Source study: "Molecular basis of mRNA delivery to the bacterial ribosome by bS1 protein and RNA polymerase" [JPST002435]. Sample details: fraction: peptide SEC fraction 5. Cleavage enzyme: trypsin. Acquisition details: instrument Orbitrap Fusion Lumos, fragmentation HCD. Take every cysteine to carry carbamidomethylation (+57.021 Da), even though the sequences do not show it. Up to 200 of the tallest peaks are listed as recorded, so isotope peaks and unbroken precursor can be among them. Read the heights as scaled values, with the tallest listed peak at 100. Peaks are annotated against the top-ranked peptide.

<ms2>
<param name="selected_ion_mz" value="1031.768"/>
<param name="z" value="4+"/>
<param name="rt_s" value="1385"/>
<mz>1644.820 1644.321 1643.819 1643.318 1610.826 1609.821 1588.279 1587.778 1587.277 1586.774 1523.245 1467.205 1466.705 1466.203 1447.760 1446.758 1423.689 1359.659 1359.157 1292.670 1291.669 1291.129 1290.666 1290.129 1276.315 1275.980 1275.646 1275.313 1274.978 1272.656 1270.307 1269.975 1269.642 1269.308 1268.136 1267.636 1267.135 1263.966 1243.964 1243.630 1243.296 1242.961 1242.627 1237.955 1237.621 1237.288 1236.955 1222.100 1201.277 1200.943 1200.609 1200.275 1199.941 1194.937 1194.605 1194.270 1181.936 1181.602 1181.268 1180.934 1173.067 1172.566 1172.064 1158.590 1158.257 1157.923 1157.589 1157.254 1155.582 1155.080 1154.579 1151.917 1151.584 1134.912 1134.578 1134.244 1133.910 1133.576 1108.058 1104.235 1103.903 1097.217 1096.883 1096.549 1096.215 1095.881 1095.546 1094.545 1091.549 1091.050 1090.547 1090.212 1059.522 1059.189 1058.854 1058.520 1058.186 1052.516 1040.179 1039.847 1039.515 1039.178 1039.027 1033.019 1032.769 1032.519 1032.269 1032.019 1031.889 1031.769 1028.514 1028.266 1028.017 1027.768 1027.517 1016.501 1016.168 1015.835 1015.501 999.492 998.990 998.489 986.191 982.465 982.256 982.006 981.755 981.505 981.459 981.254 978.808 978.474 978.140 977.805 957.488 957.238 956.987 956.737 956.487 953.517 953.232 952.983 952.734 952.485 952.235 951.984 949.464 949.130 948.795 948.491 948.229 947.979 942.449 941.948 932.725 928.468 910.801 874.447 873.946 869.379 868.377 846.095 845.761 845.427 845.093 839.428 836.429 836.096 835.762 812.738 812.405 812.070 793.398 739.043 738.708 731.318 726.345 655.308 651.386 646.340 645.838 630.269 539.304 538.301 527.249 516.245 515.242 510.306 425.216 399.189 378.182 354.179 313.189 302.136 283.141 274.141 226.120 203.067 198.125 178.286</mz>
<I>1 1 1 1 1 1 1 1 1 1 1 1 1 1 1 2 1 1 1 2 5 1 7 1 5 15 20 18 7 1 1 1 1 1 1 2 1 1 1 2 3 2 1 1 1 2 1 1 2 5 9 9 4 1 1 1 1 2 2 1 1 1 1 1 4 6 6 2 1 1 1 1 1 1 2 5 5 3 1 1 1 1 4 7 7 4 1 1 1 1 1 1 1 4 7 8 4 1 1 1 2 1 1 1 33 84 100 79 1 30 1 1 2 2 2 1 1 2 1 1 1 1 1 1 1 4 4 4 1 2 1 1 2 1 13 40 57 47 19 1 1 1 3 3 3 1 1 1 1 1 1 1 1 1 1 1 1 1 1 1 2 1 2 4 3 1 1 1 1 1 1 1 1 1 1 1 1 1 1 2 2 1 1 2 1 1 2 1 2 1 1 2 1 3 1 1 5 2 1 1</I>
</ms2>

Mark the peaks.
203.07 (b2), 274.14 (a3), 283.14 (internal-PQG), 302.14 (b3), 313.19 (internal-GAAI), 354.18 (internal-PQGA), 378.18 (y3), 399.19 (b4), 425.22 (internal-PQGAA), 515.24 (y4), 516.25 (y4 isotope), 527.25 (b5), 538.30 (internal-PQGAAI), 539.30 (internal-PQGAAI isotope), 630.27 (y5), 645.84 (y11(2+)), 646.34 (y11(2+) isotope), 655.31 (b7), 726.35 (b8), 731.32 (y6), 793.40 (b24(3+)), 839.43 (b9), 868.38 (y7), 869.38 (y7 isotope), 873.95 (y15(2+)), 874.45 (y15(2+) isotope), 948.80 (y25(3+)), 949.13 (y25(3+) isotope), 949.46 (y25(3+) 2nd isotope), 956.49 (y36(4+)), 956.74 (y36(4+) isotope), 956.99 (y36(4+) 2nd isotope), 957.24 (y36(4+) 3rd isotope), 981.25 (y37(4+)), 981.46 (y8), 981.51 (y37(4+) isotope), 981.76 (y37(4+) 2nd isotope), 982.01 (y37(4+) 3rd isotope), 1015.50 (y27(3+)), 1015.84 (y27(3+) isotope), 1016.17 (y27(3+) 2nd isotope), 1016.50 (y27(3+) 3rd isotope), 1027.52 (precursor-17(4+)), 1027.77 (precursor-17(4+) isotope), 1028.02 (precursor-17(4+) 2nd isotope), 1028.27 (precursor-17(4+) 3rd isotope), 1031.77 (precursor(4+)), 1032.02 (precursor(4+) isotope), 1032.27 (precursor(4+) 2nd isotope), 1032.52 (precursor(4+) 3rd isotope), 1039.18 (y28(3+)), 1039.52 (y18(2+)), 1058.19 (y29(3+)), 1058.52 (y29(3+) isotope), 1058.85 (y29(3+) 2nd isotope), 1059.19 (y29(3+) 3rd isotope), 1094.55 (y9), 1095.55 (y9 isotope), 1095.88 (y30(3+)), 1096.22 (y30(3+) isotope), 1096.55 (y30(3+) 2nd isotope), 1096.88 (y30(3+) 3rd isotope), 1133.58 (y31(3+)), 1133.91 (y31(3+) isotope), 1134.24 (y31(3+) 2nd isotope), 1134.58 (y31(3+) 3rd isotope), 1157.25 (y32(3+)), 1157.59 (y32(3+) isotope), 1157.92 (y32(3+) 2nd isotope), 1158.26 (y32(3+) 3rd isotope), 1172.06 (y20(2+)), 1172.57 (y20(2+) isotope), 1173.07 (y20(2+) 2nd isotope), 1180.93 (y33(3+)), 1181.27 (y33(3+) isotope), 1181.60 (y33(3+) 2nd isotope), 1181.94 (y33(3+) 3rd isotope), 1199.94 (y34(3+)), 1200.28 (y34(3+) isotope), 1200.61 (y34(3+) 2nd isotope), 1200.94 (y34(3+) 3rd isotope), 1242.63 (y35(3+)), 1242.96 (y35(3+) isotope), 1243.30 (y35(3+) 2nd isotope), 1243.63 (y35(3+) 3rd isotope), 1272.66 (y11-18), 1274.98 (y36(3+)), 1275.31 (y36(3+) isotope), 1275.65 (y36(3+) 2nd isotope), 1275.98 (y36(3+) 3rd isotope), 1290.13 (y22(2+)), 1290.67 (y11), 1291.67 (y11 isotope), 1292.67 (y11 2nd isotope), 1359.16 (b27-18(2+)), 1359.66 (b27-18(2+) isotope), 1446.76 (y13), 1447.76 (y13 isotope), 1586.77 (y29(2+)), 1587.28 (y29(2+) isotope), 1587.78 (y29(2+) 2nd isotope), 1588.28 (y29(2+) 3rd isotope), 1609.82 (y14), 1610.83 (y14 isotope), 1643.32 (y30(2+)), 1643.82 (y30(2+) isotope), 1644.32 (y30(2+) 2nd isotope), 1644.82 (y30(2+) 3rd isotope)

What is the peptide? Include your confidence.
SDVPQGAAILGAISGAHHVHQMAEHYGVPVILHTDHCAK (firm, 99%)